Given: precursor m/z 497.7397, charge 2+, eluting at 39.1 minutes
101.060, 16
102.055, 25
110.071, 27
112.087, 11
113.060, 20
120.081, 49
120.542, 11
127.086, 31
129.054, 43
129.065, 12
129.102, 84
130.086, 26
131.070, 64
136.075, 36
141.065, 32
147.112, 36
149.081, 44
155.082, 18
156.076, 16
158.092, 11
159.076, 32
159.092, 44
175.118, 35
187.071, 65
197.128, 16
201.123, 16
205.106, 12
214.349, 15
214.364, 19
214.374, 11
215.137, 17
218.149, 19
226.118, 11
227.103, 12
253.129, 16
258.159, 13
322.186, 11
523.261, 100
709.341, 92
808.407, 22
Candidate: GEVWGAGYR, confident
Modifications: none
Chemical formula: C45H63N13O13
Calculated monoisotopic mass: 993.4668 Da
Mass error: -2.0 ppm
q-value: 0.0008
Protein: Thyroid receptor-interacting protein 6 (Trip6, Q9Z1Y4)
Protein's organism: Mus musculus
Neutral mass: 993.465 Da
Peak assignments:
101.060, 16 <?>
102.055, 25 <immonium E>
110.071, 27 <?>
112.087, 11 <immonium R-NH3>
113.060, 20 <?>
120.081, 49 <?>
120.542, 11 <?>
127.086, 31 <?>
129.054, 43 <?>
129.065, 12 <?>
129.102, 84 <?>
130.086, 26 <?>
131.070, 64 <?>
136.075, 36 <immonium Y>
141.065, 32 <?>
147.112, 36 <?>
149.081, 44 <?>
155.082, 18 <?>
156.076, 16 <?>
158.092, 11 <y1-NH3>
159.076, 32 <a2>
159.092, 44 <immonium W>
175.118, 35 <y1>
187.071, 65 <b2>
197.128, 16 <?>
201.123, 16 <?>
205.106, 12 <?>
214.349, 15 <?>
214.364, 19 <?>
214.374, 11 <?>
215.137, 17 <?>
218.149, 19 <?>
226.118, 11 <?>
227.103, 12 <?>
253.129, 16 <?>
258.159, 13 <?>
322.186, 11 <?>
523.261, 100 <y5>
709.341, 92 <y6>
808.407, 22 <y7>

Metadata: The sample analysed here came from Mus musculus. The sample: strain: Fh1fl/fl cell line; material: cells; genotype: wild type (Fh1 floxed); time: 48 hours culture; extract: RIME immunoprecipitation, on-bead tryptic digest. The sample was digested using trypsin. Instrument used: Q Exactive HF. Fragmentation used: HCD.